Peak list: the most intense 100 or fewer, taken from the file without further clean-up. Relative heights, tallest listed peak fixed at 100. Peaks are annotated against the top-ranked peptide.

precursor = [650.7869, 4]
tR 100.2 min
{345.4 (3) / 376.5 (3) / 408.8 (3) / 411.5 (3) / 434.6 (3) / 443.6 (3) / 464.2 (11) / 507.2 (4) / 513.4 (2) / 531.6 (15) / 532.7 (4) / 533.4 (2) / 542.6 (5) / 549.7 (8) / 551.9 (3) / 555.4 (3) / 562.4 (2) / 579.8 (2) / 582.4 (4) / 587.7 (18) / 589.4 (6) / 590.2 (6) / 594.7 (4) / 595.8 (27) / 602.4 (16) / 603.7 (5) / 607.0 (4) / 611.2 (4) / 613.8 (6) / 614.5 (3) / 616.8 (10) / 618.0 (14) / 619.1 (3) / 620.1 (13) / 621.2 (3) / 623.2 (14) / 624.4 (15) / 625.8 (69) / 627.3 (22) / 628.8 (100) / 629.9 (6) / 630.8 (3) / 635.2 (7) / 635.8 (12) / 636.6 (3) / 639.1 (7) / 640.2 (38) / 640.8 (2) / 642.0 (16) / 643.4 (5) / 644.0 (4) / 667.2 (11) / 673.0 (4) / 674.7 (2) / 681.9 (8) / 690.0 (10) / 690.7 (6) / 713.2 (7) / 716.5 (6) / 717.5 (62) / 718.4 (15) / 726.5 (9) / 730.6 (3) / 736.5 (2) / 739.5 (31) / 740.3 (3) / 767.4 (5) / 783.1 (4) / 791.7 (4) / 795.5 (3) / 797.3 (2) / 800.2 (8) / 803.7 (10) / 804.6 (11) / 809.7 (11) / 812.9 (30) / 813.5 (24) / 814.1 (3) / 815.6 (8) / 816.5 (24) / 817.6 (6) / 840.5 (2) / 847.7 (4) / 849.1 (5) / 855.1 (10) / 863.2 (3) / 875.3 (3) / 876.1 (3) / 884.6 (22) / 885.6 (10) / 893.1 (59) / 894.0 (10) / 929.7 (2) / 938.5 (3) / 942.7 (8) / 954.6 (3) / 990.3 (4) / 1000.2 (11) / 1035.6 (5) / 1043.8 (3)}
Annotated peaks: 464.2: y3, 513.4: b3-H2O, 602.4: b4, 627.3: y4, 690.0: y10^2+, 717.5: b5, 718.4: b5 isotope, 726.5: y5, 739.5: y11^2+, 812.9: y12^2+, 816.5: b6, 817.6: b6 isotope, 840.5: y6, 893.1: y13^2+, 942.7: y14^2+, 1000.2: y15^2+
Peptide: (+229.16)-TSLADVC(+57.02)FVEEQNNVYC(+57.02)ER + a calcium ion in place of two protons (+37.947 Da) (site open) - 0.90
Protein: LIM domain-binding protein 3 (Ldb3, Q9JKS4); Protein's organism: Mus musculus; Precursor neutral mass: 2599.118 Da

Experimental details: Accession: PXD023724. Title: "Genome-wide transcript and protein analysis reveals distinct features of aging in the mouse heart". The sample comes from Mus musculus. The proteins had been digested by trypsin. Setup: Orbitrap Fusion, CID. Expect fragment mass errors of up to 0.5 m/z.